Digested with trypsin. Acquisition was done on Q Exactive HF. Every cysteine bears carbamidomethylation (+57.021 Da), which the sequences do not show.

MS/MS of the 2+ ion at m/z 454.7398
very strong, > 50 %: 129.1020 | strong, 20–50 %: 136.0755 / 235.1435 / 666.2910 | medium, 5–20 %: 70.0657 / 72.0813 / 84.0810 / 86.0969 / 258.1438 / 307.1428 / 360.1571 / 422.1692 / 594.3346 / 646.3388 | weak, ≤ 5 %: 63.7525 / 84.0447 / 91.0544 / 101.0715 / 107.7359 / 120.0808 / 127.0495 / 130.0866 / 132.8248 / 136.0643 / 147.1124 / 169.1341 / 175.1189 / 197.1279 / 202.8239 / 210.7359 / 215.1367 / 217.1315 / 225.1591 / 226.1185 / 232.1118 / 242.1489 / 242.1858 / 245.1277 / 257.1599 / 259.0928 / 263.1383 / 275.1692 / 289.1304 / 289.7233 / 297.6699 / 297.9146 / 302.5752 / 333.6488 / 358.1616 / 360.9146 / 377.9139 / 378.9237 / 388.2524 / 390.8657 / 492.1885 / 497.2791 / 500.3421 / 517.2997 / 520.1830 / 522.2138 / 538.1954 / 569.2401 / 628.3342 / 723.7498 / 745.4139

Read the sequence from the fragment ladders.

The precursor at m/z 454.7398 with charge 2+ has a neutral mass of 907.465 Da.

y series (read from the C-terminus; start 19.018, water plus a proton):
y1 147.1124: +128.0946 = K
y2 275.1692: +128.0568 = Q
y3 388.2524: +113.0832 = L/I
y4 517.2997: +129.0473 = E
y5 646.3388: +129.0391 = E
y6 745.4139: +99.0751 = V
What is left from the last y ion to MH+: 163.06 = Y

The matching peptide is YVEEIQK; 907.465 Da is its calculated mass. The mass differences alone cannot distinguish L from I.

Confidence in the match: 0.99
Annotation: 72.0813 Imm-V, 84.0447 Imm-E-H2O, 84.0810 Imm-K-NH3, 86.0969 Imm-L/I, 101.0715 Imm-Q, 129.1020 y1-H2O, 130.0866 y1-NH3, 136.0755 Imm-Y, 147.1124 y1, 235.1435 a2, 245.1277 b2-H2O, 257.1599 y2-H2O, 258.1438 y2-NH3, 263.1383 b2, 275.1692 y2, 358.1616 internal VEE, 388.2524 y3, 517.2997 y4, 628.3342 y5-H2O, 646.3388 y5, 745.4139 y6